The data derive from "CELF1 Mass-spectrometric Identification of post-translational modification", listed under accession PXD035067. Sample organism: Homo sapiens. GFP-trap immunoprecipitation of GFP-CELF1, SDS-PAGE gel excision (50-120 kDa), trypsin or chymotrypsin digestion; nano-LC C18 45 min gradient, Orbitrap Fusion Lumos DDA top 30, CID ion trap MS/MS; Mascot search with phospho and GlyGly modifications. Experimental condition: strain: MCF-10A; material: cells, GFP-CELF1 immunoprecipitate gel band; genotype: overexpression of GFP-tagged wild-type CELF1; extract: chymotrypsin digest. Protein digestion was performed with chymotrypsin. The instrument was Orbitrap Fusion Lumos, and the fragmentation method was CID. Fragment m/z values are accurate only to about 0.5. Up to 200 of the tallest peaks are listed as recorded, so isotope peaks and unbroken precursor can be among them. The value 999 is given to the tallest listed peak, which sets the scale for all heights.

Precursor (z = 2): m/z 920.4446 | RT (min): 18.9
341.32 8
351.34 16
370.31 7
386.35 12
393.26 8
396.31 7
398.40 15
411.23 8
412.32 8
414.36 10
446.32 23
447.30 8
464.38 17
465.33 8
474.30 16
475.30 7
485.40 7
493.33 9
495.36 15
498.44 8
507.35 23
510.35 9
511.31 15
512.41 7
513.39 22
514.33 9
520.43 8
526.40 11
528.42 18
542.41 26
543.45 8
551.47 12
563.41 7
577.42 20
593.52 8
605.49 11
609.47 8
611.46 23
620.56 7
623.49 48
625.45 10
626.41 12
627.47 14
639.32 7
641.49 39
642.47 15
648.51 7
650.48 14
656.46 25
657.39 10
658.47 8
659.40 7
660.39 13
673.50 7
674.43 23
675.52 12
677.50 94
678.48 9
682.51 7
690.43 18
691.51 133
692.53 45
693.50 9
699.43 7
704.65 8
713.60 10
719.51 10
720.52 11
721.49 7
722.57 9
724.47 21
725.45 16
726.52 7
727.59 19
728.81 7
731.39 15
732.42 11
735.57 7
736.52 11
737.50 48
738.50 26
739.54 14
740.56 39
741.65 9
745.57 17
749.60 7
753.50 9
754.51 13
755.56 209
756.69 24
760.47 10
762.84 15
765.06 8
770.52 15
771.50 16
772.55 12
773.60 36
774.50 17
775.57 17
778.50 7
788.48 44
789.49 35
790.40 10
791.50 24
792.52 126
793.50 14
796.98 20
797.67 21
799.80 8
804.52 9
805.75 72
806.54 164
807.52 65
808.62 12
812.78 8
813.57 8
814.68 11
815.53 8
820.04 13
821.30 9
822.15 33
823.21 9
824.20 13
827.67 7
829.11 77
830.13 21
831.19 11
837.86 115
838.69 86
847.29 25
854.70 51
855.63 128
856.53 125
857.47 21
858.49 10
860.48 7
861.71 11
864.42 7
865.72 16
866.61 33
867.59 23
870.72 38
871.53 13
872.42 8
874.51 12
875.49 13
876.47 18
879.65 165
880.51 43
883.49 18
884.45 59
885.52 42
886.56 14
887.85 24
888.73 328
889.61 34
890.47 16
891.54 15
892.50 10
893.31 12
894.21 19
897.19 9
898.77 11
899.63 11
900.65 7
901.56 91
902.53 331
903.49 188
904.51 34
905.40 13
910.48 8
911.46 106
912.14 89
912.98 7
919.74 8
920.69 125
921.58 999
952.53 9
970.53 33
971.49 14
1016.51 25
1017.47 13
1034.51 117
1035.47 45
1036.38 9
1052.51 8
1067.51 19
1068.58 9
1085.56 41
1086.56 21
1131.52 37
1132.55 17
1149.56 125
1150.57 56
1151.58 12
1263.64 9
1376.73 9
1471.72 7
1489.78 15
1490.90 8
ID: EGERAM[Oxidation]TKDN[Deamidated]NLLGKF
Confidence: 95%
Elemental formula: C77H126N22O28S
Monoisotopic mass: 1838.8833 Da
Precursor error: -4.7 ppm
Explained intensity: 17%
Cleavages seen: 7 of 15
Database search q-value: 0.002
Measured neutral mass: 1838.875 Da
Stretches of unproven order: E1-M6, K8-D9, G14-F16
Ion assignments:
351.34: y3+
464.38: y4+
577.42: y5+
691.51: y6+
806.54: y7+
690.43: b6+
791.50: b7+
1034.51: b9+
1149.56: b10+
1263.64: b11+
1376.73: b12+
1489.78: b13+
788.48: y7-H2O+
526.40: b5-NH3+
901.56: b8-H2O+
1016.51: b9-H2O+
1131.52: b10-H2O+
1471.72: b13-H2O+
911.46: prec-H2O++
692.53: y6+ M+1
807.52: y7+ M+1
1035.47: b9+ M+1
1150.57: b10+ M+1
1490.90: b13+ M+1